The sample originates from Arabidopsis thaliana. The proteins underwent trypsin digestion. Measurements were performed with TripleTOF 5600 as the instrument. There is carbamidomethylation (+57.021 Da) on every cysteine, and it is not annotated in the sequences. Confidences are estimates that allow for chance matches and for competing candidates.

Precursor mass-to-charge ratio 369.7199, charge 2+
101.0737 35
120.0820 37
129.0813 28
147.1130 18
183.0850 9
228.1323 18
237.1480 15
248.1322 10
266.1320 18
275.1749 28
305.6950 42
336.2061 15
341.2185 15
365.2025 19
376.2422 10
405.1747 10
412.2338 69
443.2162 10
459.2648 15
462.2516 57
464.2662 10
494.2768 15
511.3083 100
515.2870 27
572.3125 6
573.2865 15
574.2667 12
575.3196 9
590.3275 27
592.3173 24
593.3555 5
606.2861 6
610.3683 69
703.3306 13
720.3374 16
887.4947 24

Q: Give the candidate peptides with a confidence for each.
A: NLVHGAK
ID confidence: probable, 85%

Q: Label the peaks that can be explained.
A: 147.1130: y1, 275.1749: y3, 412.2338: y4, 511.3083: y5, 228.1323: b2, 464.2662: b4, 592.3173: b6, 494.2768: y5-NH3

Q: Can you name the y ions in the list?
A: y1, y3, y4 and y5.

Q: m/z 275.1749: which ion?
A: Ion: y3. m/z: 275.1749. Corresponds to the last 3 residues (GAK), charge 1+.